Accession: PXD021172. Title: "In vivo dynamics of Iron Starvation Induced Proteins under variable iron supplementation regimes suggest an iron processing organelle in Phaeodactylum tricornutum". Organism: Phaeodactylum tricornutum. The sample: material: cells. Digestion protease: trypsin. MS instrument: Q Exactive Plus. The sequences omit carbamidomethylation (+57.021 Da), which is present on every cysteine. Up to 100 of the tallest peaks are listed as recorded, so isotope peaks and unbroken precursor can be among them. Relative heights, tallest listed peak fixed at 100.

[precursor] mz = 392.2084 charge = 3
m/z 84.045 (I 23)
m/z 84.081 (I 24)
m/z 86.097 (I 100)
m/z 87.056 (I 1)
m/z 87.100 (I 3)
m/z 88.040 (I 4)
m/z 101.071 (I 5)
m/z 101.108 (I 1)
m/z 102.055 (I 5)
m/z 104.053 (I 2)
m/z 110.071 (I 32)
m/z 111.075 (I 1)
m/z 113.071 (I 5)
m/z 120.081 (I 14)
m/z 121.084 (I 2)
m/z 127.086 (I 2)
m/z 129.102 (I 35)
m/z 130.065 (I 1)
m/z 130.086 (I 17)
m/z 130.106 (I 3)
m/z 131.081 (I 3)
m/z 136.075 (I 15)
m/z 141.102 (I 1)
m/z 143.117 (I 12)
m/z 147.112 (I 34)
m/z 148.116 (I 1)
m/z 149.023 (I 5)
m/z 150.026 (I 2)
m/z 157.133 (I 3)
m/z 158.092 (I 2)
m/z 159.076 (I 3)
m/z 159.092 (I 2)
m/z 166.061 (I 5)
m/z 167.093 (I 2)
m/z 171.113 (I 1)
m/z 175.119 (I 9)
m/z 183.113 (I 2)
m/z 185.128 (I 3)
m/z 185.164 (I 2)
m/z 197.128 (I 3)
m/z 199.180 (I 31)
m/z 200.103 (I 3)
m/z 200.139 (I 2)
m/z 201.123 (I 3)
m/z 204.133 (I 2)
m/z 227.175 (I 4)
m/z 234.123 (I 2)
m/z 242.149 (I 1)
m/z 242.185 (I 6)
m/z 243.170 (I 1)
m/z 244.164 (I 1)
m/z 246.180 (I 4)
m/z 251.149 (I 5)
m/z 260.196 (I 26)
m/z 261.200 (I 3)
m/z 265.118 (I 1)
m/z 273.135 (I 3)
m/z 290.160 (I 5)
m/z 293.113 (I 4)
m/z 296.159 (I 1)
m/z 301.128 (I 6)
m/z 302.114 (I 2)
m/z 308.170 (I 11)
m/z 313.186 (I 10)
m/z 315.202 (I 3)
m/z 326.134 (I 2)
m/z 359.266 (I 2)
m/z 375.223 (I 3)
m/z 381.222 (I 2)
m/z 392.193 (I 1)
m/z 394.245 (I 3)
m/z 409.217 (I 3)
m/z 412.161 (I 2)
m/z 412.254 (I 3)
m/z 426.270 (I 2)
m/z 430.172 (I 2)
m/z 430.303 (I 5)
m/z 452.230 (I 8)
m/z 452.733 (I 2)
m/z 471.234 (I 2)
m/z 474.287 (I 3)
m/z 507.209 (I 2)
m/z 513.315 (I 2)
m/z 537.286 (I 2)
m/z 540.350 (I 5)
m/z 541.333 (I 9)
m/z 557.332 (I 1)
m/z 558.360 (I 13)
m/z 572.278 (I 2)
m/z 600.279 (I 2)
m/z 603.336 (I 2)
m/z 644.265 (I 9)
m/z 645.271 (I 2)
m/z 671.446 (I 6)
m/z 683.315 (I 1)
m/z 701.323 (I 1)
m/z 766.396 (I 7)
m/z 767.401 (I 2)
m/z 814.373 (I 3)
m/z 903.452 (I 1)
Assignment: TGIHYEVDLK, 0.99
Modifications: none; Formula: C53H83N13O17; Calculated monoisotopic mass: 1173.6030 Da; Intensity explained: 67%; Source protein: Protein translocase subunit SecA (secA, B7FNY2); Protein positions: 257-266; Species: Phaeodactylum tricornutum; Neutral mass: 1173.603 Da; Order not shown by the fragments: none
Peaks accounted for: imm E-H2O = 84.045, imm K-NH3 = 84.081, imm L/I = 86.097, imm L/I M+1 = 87.100, imm D = 88.040, imm K = 101.108, imm E = 102.055, imm H = 110.071, imm H M+1 = 111.075, y1-H2O+ = 129.102, y1-NH3+ = 130.086, y1-H2O+ M+1 = 130.106, a2+ = 131.081, imm Y = 136.075, int GI-CO = 143.117, y1+ = 147.112, y1+ M+1 = 148.116, b2+ = 159.076, int GI = 171.113, y2-H2O+ = 242.185, y2-NH3+ = 243.170, a3+ = 244.164, int IH = 251.149, y2+ = 260.196, y2+ M+1 = 261.200, int YE-CO = 265.118, int HY-CO = 273.135, int YE = 293.113, int HY = 301.128, int GIH = 308.170, y3+ = 375.223, a4+ = 381.222, b4+ = 409.217, int HYE-H2O = 412.161, int HYE = 430.172, y7++ = 452.230, y7++ M+1 = 452.733, int GIHY = 471.234, y4+ = 474.287, int YEVD = 507.209, y9++ = 537.286, b5+ = 572.278, y5+ = 603.336, b6-H2O+ = 683.315, b6+ = 701.323, y6+ = 766.396, y6+ M+1 = 767.401, y7+ = 903.452